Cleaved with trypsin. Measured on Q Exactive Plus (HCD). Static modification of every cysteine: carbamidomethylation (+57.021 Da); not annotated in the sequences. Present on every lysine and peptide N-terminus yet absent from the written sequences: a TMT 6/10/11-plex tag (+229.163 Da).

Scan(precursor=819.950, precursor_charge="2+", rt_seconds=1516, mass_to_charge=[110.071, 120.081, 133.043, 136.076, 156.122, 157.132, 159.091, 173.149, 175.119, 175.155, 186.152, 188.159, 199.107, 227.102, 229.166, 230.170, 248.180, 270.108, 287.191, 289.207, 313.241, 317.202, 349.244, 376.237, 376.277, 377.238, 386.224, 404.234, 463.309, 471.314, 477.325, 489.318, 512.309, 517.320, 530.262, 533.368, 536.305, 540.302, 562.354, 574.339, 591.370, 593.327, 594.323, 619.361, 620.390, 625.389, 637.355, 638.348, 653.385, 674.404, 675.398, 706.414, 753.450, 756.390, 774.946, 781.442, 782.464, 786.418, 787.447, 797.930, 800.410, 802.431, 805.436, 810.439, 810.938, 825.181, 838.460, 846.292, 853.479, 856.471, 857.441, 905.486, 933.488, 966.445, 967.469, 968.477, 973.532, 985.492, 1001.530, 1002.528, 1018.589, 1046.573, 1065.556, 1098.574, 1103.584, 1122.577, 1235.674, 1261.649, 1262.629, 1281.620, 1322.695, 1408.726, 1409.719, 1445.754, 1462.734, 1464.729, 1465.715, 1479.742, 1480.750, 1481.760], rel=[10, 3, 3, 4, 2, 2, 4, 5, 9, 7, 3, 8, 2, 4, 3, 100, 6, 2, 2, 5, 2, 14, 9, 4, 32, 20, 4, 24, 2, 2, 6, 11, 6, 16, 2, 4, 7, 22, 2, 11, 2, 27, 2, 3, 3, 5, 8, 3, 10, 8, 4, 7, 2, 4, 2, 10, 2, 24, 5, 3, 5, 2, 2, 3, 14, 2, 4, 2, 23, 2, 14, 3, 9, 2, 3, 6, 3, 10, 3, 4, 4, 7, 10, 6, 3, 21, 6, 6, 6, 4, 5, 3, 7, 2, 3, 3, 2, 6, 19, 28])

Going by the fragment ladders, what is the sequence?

The neutral mass is 1637.885 Da for the 2+ precursor at m/z 819.950.

y series from the C-terminal end, starting value H2O + H+ (19.018):
y1 376.277: +357.259 = K(+229.16)
y2 536.305: +160.028 = C(+57.02)
y3 593.327: +57.022 = G
y4 706.414: +113.087 = L/I
y5 853.479: +147.065 = F
y7 1065.556: +212.077 = a gap, perhaps D + P
y8 1122.577: +57.021 = G
y9 1235.674: +113.097 = L/I
y10 1322.695: +87.021 = S
Last y ion to MH+: 316.20 = S with the terminal +229.16

b series read N-terminus first; origin at a proton (1.007):
b1 317.202: +316.195 = S with the terminal +229.16
b2 404.234: +87.032 = S
b3 517.320: +113.086 = L/I
b4 574.339: +57.019 = G
b6 786.418: +212.079 = a gap, perhaps D + P
b7 933.488: +147.070 = F
b8 1046.573: +113.085 = L/I
b9 1103.584: +57.011 = G
MH+ less water exceeds the last b ion by 517.30, corresponding to a gap, perhaps C(+57.02) + K(+229.16)

These steps get as far as SSLG[212.079 Da]FLGCK, leaving the gaps open. Any L could be I.

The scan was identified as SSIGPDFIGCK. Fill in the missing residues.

- PD: calculated 212.080, observed 212.079
Whole peptide: calculated 1637.885 Da, measured 1637.885.

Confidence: confident, 99%
What each peak is:
y1	376.277
y2	536.305
y3	593.327
y4	706.414
y5	853.479
y7	1065.556
y8	1122.577
y9	1235.674
y10	1322.695
b1	317.202
b2	404.234
b3	517.320
b4	574.339
b6	786.418
b7	933.488
b8	1046.573
b9	1103.584
b2-H2O	386.224
b5-H2O	653.385
a1	289.207
a2	376.237
a3	489.318
a7	905.486
p-H2O²⁺	810.938
internal GPD	270.108
internal PDFIG	530.262
imm(F)	120.081
imm(C(cam))	133.043
whole tag	230.170